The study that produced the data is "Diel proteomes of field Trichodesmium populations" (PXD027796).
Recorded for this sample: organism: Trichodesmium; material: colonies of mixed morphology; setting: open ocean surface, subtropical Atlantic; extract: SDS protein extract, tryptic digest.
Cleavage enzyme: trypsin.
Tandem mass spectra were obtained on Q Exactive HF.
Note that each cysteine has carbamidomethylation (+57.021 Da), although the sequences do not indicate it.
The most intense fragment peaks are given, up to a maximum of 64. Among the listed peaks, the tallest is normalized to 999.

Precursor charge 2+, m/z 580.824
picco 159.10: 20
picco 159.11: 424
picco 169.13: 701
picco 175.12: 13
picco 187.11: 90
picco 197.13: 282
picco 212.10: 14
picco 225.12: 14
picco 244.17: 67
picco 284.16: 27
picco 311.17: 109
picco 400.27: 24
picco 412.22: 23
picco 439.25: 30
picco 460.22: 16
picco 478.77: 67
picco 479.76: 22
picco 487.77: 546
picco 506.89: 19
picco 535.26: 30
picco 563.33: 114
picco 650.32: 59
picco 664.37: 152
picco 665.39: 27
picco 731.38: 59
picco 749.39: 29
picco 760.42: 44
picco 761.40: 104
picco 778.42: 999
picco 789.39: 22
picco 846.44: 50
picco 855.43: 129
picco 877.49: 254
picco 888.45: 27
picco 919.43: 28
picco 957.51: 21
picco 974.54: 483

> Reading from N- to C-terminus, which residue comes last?
Lysine (K)

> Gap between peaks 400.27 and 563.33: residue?
Observed difference: 163.06. Matching residue: tyrosine (Y). Residue mass: 163.06.

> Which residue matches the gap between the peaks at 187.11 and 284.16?
The match is proline (P): gap 97.05, residue mass 97.05.

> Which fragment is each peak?
244.17 -> y2; 400.27 -> y3; 563.33 -> y4; 664.37 -> y5; 778.42 -> y6; 877.49 -> y7; 439.25 -> y7^2; 974.54 -> y8; 487.77 -> y8^2; 187.11 -> b2; 284.16 -> b3; 760.42 -> y6-H2O; 957.51 -> y8-NH3; 478.77 -> y8-H2O^2; 159.11 -> a2; 169.13 -> internal-VP-CO; 197.13 -> internal-VP; 311.17 -> internal-PVN; 412.22 -> internal-PVNT; 535.26 -> internal-NTYR; 731.38 -> internal-PVNTYR

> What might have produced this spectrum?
{"SVPVNTYRPK": 0.99}

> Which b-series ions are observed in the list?
b2 and b3.